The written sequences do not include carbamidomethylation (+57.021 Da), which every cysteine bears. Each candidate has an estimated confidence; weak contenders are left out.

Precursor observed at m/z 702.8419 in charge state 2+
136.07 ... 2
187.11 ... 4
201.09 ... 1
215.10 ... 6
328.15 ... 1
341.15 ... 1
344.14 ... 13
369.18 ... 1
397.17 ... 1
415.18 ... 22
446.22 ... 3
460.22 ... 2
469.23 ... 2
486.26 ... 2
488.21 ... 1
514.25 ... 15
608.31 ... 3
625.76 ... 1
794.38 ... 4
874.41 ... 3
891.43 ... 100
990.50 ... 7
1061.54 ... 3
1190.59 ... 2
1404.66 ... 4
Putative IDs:
1. DVEAVPGEGFQTR: secure
Modified residues: none | Molecular formula: C60H93N17O22 | Precursor mass error: +0.8 ppm | Share of listed intensity explained: 93% | Bond coverage: 7 of 12 | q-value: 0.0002 | Measured neutral mass: 1403.669 Da | Order not shown by the fragments: D1-V2, G9-R13
Annotated peaks:
ion	m/z
y8	891.43
b4	415.18
b5	514.25
b3	344.14
y9	990.50
b2	215.10
a2	187.11
y7	794.38
y10	1061.54
y5	608.31
y8^2+	446.22
y8-NH3	874.41
y11	1190.59
int. PGEGF	488.21
y6^2+	369.18
b4-H2O	397.17
int. EA	201.09

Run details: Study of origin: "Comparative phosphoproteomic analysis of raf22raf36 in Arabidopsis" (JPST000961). The biological source of the sample is Arabidopsis thaliana. The study examines how the Raf-like kinases Raf36 and Raf22, which act downstream of SnRK2 kinases, shape abscisic acid (ABA) signalling in Arabidopsis. Phosphoproteomes of wild-type and raf22raf36-1 double mutant plants were compared to find proteins phosphorylated downstream of these kinases. Proteolysis was carried out with trypsin. The experiment used TripleTOF 5600 as its mass spectrometer.